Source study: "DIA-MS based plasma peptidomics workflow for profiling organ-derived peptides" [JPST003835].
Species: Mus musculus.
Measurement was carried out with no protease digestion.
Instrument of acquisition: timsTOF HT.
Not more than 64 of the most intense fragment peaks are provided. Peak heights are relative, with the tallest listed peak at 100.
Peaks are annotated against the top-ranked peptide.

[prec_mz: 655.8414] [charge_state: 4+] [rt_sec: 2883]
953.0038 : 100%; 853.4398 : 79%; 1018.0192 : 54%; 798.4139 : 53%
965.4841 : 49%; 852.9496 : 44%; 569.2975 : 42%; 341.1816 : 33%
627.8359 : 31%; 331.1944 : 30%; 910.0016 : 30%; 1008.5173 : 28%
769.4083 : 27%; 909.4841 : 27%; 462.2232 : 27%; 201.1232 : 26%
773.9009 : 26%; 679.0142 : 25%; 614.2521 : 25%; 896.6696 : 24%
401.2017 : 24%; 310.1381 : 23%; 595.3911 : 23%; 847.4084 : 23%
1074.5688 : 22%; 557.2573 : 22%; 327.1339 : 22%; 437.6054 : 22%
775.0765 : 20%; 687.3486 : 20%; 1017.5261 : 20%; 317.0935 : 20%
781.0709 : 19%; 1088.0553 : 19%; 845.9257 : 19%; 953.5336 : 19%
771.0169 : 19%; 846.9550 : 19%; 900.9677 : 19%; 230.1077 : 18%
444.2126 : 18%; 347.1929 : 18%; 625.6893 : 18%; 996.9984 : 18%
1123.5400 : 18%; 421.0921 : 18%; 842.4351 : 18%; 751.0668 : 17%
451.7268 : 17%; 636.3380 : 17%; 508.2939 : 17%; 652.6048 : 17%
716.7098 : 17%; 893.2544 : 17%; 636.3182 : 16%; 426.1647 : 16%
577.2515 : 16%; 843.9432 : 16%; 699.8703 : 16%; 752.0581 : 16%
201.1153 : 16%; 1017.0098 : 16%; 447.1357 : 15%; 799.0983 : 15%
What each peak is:
| m/z | ion |
|---|---|
| 462.2232 | y4 |
| 847.4084 | y8 |
| 1123.5400 | y10 |
| 852.9496 | y15(2+) |
| 909.4841 | y16(2+) |
| 953.0038 | y17(2+) |
| 1017.5261 | y18(2+) |
| 444.2126 | y4-H2O |
| 843.9432 | y15-H2O(2+) |
| 900.9677 | y16-NH3(2+) |
| 1008.5173 | y18-H2O(2+) |
| 569.2975 | b6-H2O |
| 201.1232 | a2 |
| 341.1816 | internal PDK |
| 401.2017 | internal GTLE |
Likeliest peptide: DLSGTLESIPDKLKEFGNTLEDKA - 90%
Modified residues: none
Formula: C114H186N28O42
Theoretical neutral mass: 2619.3279 Da
Mass error: +3.3 ppm
Matched intensity: 29%
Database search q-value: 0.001
Organism: Mus musculus